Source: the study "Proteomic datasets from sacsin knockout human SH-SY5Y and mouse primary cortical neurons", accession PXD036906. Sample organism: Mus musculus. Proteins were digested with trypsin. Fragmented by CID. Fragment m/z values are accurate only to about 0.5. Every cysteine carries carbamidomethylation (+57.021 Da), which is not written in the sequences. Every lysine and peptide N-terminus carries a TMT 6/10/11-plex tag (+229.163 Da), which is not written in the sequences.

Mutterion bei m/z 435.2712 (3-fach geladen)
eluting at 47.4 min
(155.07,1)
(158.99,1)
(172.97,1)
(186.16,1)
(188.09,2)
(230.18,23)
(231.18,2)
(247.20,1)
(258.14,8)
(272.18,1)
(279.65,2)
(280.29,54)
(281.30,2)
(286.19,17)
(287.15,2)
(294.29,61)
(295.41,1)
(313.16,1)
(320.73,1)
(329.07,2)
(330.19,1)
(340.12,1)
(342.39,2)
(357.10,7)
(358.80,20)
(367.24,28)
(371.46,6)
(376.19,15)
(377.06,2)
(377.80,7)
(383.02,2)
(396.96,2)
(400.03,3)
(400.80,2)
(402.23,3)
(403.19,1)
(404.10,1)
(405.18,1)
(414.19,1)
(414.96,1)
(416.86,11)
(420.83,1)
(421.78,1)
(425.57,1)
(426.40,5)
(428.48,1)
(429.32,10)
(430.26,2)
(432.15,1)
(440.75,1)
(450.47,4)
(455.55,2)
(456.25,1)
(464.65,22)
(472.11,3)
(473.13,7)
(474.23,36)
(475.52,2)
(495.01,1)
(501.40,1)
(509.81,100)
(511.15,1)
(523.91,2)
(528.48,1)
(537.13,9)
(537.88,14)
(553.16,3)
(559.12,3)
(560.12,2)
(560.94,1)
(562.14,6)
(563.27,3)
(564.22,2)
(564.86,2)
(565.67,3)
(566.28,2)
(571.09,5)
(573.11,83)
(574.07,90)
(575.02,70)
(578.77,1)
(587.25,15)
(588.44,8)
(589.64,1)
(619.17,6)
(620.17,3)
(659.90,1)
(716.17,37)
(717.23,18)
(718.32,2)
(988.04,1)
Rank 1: GVSDQVLK
Match confidence: 70%
Peak assignments: 509.81 -> y7++; 716.17 -> b5 or y4; 464.65 -> b7++; 358.80 -> y4++ or b5++; 376.19 -> y1; 429.32 -> p-H2O+++; 473.13 -> b3; 377.06 -> y1 isotope